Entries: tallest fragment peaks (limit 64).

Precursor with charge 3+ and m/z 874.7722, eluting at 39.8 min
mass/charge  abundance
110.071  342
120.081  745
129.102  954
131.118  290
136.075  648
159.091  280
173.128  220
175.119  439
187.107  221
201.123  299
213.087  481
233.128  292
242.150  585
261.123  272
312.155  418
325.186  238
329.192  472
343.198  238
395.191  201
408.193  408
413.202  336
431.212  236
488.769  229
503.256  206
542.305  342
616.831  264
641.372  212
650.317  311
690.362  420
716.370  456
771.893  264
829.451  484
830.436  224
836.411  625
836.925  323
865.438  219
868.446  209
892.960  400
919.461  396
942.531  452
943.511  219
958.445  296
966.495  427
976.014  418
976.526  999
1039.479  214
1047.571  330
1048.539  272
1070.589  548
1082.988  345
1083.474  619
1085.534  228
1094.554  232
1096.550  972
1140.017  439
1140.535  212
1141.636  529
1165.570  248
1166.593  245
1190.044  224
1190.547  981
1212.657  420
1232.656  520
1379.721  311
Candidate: ETVTPYFIEYFGQAPTHVAAAPGR, almost certain, 99%
PTMs: none | Chemical formula: C122H176N30O35 | Monoisotopic mass: 2621.2914 Da | Error: +1.3 ppm | Bonds covered: 13 of 23 | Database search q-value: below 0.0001 | Taxon: Akkermansia muciniphila | Precursor neutral mass: 2621.295 Da | Residues the ladder does not order: E1-T4, P5-Y6, G12-Q13, P15-H17, P22-G23
Fragment annotation: immonium H at 110.071; immonium F at 120.081; immonium Y at 136.075; int(TV-CO) at 173.128; y1 at 175.119; int(TV) at 201.123; b2-H2O at 213.087; int(PY-CO) at 233.128; int(VAA) at 242.150; int(PY) at 261.123; b3-H2O at 312.155; y3 at 329.192; int(PYF) at 408.193; b4-H2O at 413.202; b4 at 431.212; y10 2+ at 488.769; y6 at 542.305; y13 2+ at 616.831; y7 at 641.372; int(PYFIE) at 650.317; y14 2+ at 690.362; y15 2+ at 771.893; y16 2+ at 836.411; y17 2+ at 892.960; y18 2+ at 966.495; y10 at 976.526; y11 at 1047.571; y20 2+ at 1096.550; y13 at 1232.656; y14 at 1379.721
Probably mixed in: SVADYAAQLLNVQAER (2+, m/z 874.45): b2 at 187.107; y4 at 503.256; y6 at 716.370; y7 at 829.451; y8 at 942.531; y9 at 1070.589; y10 at 1141.636

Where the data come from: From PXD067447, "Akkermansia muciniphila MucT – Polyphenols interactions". Sample source (organism): Akkermansia muciniphila ATCC BAA-835. Experimental condition: strain: MucT (ATCC BAA-835); material: cells; medium: basal medium; treatment: vehicle control; time: 21 h. Digest: trypsin. The mass spectrometer used was Orbitrap Exploris 480, with HCD as the fragmentation method.